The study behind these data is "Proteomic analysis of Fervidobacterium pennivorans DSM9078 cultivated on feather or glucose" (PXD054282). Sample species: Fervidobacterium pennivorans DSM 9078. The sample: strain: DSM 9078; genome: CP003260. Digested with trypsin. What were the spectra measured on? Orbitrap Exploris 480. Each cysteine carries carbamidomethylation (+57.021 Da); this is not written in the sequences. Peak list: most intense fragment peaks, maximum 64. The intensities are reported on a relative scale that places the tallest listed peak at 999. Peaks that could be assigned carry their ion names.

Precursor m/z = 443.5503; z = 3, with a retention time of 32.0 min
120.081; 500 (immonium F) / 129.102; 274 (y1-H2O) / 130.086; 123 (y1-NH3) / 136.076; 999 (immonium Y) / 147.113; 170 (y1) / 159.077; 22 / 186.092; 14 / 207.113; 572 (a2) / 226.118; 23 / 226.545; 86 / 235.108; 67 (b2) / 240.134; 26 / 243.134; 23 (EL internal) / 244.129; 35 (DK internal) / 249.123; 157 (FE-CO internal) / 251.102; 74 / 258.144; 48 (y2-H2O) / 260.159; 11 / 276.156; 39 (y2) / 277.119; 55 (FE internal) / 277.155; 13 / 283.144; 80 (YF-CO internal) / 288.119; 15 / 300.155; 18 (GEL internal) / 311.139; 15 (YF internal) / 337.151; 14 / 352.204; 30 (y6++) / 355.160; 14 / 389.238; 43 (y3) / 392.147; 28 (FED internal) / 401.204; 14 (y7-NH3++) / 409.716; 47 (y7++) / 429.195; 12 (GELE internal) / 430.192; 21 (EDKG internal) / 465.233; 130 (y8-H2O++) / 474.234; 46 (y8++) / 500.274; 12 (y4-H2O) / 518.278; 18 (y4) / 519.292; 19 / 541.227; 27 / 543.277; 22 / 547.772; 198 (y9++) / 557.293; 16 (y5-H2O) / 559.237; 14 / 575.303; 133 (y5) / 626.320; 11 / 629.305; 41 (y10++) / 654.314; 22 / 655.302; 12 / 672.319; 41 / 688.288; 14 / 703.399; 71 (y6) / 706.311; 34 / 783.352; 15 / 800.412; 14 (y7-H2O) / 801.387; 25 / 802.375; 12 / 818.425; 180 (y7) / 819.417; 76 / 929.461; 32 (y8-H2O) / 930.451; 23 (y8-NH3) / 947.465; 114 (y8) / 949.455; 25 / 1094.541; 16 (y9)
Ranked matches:
* AYFEDKGELEK, probability 0.99
PTMs: none
Molecular formula: C60H89N13O21
Mass error: -0.4 ppm
Intensity explained: 87%
Cleavages seen: 10 of 10
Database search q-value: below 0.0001
Source protein: Probable glycine dehydrogenase (decarboxylating) subunit 2 (gcvPB, H9UCE6)
Protein positions: 143-153
Taxon: Fervidobacterium pennivorans
Precursor neutral mass: 1327.629 Da
Order not fixed by the main ion series: none